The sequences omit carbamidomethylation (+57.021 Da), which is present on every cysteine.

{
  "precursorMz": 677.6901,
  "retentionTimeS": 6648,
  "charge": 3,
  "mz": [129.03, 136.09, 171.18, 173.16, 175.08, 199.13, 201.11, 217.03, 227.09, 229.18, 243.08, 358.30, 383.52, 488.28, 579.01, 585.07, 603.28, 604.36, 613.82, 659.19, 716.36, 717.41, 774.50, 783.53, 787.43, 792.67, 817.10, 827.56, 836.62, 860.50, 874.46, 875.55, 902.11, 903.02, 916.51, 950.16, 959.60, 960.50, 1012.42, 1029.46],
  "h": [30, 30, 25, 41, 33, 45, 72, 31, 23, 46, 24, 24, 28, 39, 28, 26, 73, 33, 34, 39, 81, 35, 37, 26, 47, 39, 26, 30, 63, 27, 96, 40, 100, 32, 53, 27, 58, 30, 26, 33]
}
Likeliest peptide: LDMSARLELQSALDAEIR (confident)
Modifications: none; Formula: C85H147N25O30S; Theoretical neutral mass: 2030.0466 Da; Intensity explained: 59%; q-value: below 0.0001; Source protein: Serine/threonine-protein kinase MRCK alpha (Cdc42bpa, Q3UU96); Residues: 874-891; Measured neutral mass: 2030.048 Da
Marked peaks: 175.08 y1 | 201.11 a2 | 229.18 b2 | 488.28 y4 | 603.28 y5 | 604.36 y5 isotope | 613.82 b11-18^2 or y11-18^2 | 716.36 y6 | 717.41 y6 isotope | 787.43 y7 or b7 | 827.56 y15-18^2 | 836.62 y15^2 | 874.46 y8 | 875.55 y8 isotope | 902.11 y16^2 | 916.51 b8 | 959.60 y17^2 | 1029.46 b9

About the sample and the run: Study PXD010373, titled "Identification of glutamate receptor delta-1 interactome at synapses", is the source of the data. The sample was sourced from Mus musculus. Peptides were produced with trypsin as the protease. These are HCD spectra acquired on Orbitrap Fusion Lumos. Fragment masses are of low resolution, good to about 0.5 m/z.